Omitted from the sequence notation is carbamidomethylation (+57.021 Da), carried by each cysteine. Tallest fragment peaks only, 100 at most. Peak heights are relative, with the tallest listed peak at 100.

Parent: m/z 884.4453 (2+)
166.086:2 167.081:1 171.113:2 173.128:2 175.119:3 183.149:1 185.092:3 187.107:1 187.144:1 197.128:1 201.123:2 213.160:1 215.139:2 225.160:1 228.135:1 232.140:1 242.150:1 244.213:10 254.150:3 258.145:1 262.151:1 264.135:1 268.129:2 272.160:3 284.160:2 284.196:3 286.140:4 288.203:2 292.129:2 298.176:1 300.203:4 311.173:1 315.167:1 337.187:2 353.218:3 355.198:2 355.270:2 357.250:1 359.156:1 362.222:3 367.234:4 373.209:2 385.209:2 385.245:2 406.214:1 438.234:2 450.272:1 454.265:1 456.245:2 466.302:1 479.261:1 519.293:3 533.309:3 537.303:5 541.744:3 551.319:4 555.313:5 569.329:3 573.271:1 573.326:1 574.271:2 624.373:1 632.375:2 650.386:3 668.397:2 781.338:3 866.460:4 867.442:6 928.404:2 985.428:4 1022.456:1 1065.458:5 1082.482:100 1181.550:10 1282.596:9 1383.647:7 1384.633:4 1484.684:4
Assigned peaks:
b2+	171.11
internal-TV-CO	173.13
y1+	175.12
internal-IT-CO	187.14
internal-VP	197.13
internal-TV	201.12
internal-IT	215.14
y2+	232.14
internal-VPG	254.15
internal-GIT	272.16
b3+	284.20
internal-TVP	298.18
internal-TVPG	355.20
a4+	357.25
b4-H2O+	367.23
internal-GITT	373.21
b4+	385.25
y9++	541.74
b6-H2O+	569.33
b7-H2O+	668.40
y6+	781.34
y7+	928.40
y8+	985.43
y9-NH3+	1065.46
y9+	1082.48
y10+	1181.55
y11+	1282.60
y12+	1383.65
y13+	1484.68
Top candidate: LGITTTVPGFFNCQGR, probability 0.99
Modified residues: only the fixed ones
Elemental formula: C78H122N22O23S
Backbone bonds with an ion: 11 of 15
Order not fixed by the main ion series: L1-G2, F11-Q14

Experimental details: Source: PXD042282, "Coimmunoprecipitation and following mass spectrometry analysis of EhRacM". Species: Entamoeba histolytica HM-1:IMSS. Sample conditions: strain: HM-1:IMSS; material: trophozoites; genotype: HA-EhRacM overexpression; treatment: DSP crosslinking; medium: BIS medium; extract: anti-HA co-immunoprecipitation eluate. Peptides were produced with trypsin as the protease. Mass spectrometer used: Orbitrap Fusion Lumos.